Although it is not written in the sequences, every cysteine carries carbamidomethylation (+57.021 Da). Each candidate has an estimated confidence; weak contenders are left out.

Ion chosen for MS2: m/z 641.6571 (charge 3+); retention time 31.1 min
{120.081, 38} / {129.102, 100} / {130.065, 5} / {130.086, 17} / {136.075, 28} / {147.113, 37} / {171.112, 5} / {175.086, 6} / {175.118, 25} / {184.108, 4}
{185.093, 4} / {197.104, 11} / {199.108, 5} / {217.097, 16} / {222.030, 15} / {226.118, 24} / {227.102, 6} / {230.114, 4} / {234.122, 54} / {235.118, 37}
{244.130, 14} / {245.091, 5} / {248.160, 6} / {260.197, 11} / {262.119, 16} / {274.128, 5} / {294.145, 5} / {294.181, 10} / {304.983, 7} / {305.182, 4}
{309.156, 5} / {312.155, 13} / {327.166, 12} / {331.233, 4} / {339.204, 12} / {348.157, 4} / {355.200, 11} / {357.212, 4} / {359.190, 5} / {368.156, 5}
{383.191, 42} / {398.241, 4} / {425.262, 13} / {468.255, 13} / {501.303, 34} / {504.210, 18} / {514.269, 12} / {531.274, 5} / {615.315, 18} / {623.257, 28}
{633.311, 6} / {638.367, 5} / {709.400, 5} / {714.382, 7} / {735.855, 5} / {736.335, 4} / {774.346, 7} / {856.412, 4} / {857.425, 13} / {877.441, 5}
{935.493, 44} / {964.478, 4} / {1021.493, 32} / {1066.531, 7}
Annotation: y1-H2O (129.102); y9 (935.493); y1 (147.113); y5 (501.303); b2-H2O (226.118); y1-NH3 (130.086); b2 (244.130); y9²⁺ (468.255); b8 (857.425); internal PTQ (327.166); b3-H2O (339.204); y7²⁺ (355.200); y10 (1066.531); b2-NH3 (227.102); y6 (638.367); y7 (709.400); internal PTQ-H2O (309.156); b5 (531.274); y3 (305.182); b3 (357.212)
Peptide: DKLSSPTQMPEAHPVSAK
Match probability: 99%
Precursor error: -3.8 ppm
Intensity explained: 40%
Protein match: Calcium-independent phospholipase A2-gamma (Pnpla8, Q8K1N1)
Position in protein: 261-278
Residues the ladder does not order: D1-K2, P6-Q8, P10-E11, P14-V15, S16-A17

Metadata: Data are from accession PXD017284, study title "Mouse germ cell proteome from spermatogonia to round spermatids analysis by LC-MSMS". Source organism: Mus musculus. Sample conditions: material: male germ cells; fraction: fraction 2. Protease for the digest: trypsin. Instrument: Q Exactive HF; fragmentation: HCD.